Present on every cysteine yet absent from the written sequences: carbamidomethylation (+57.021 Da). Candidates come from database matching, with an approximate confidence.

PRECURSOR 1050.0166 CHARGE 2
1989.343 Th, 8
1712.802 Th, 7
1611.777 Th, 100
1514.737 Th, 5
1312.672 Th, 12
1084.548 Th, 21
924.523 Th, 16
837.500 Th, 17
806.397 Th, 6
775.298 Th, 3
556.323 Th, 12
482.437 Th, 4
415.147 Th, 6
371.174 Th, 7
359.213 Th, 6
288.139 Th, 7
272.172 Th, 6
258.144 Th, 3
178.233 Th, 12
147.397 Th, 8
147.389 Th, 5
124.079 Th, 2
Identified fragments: y15 at 1611.777; y10 at 1084.548; y8 at 837.500; y9 at 924.523; y5 at 556.323; y12 at 1312.672; y16 at 1712.802; b3 at 288.139; y15(2+) at 806.397; int. PSDD at 415.147; y2 at 272.172; y14 at 1514.737
Leading candidate: VGMVTPSDDLCSPAIAVNPR - very high, 99%
Formula: C88H147N25O30S2
Monoisotopic mass: 2098.0187 Da
Error: -0.0 ppm
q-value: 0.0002
Observed mass: 2098.019 Da
Residues whose order the peaks leave open: V1-M3, S7-D8, D9-L10, P13-I15, A16-N18, P19-R20

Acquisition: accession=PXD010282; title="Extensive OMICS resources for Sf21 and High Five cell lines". Species in the dataset: Spodoptera frugiperda and Trichoplusia ni. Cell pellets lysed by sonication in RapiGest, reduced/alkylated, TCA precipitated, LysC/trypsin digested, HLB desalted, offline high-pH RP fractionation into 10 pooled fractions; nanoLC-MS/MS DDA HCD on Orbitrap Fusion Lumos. Conditions of this sample: strain: High Five; material: cells; extract: tryptic peptides, high pH reversed-phase prefractionated; method: MaxQuant Andromeda peak list, HCD FTMS. The digestion used trypsin. Where isotope peaks gave a fragment's charge, it was converted to its singly charged m/z.